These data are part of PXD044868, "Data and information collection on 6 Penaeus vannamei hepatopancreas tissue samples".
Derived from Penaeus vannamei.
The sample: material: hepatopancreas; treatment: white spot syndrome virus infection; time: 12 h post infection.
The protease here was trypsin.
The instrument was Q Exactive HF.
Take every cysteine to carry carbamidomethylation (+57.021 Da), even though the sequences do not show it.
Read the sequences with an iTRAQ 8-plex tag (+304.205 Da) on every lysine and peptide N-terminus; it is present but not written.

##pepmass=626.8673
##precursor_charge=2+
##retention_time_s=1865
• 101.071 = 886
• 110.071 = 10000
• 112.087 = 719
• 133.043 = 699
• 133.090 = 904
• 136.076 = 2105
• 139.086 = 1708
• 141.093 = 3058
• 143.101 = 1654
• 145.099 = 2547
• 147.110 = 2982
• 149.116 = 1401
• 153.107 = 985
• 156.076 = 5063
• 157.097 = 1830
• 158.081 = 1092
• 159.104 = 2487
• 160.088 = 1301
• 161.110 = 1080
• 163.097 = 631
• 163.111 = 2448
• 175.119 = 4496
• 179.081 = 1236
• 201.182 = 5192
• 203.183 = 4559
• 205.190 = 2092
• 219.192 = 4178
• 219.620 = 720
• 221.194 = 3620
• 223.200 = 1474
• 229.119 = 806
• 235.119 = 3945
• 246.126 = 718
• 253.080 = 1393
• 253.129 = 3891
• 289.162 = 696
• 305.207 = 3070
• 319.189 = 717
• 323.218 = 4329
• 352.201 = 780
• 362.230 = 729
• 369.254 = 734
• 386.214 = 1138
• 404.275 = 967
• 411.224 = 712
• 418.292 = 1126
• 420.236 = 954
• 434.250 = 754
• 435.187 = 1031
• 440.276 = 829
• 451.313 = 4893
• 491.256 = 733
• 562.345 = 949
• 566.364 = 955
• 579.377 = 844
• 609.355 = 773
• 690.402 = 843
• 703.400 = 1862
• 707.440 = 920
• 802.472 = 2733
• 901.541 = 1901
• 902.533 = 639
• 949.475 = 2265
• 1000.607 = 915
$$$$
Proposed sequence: GNVQVVVPH (confidence 0.99)
PTMs: only the fixed ones
Molecular formula: C49[13C]7H93N16[15N]O15
Share of listed intensity explained: 26%
Bond coverage: 6 of 8
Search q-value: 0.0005
Source protein: E1 ubiquitin-activating enzyme (C7M84_022108, A0A423U7J2)
Position in protein: 563-571
Peaks accounted for: {"imm Q": 101.071, "imm H": 110.071, "y1": 156.076, "y2-18": 235.119, "y2": 253.129, "y3": 352.201, "b1": 362.230, "b4": 703.400, "b5": 802.472, "b6": 901.541, "b7": 1000.607}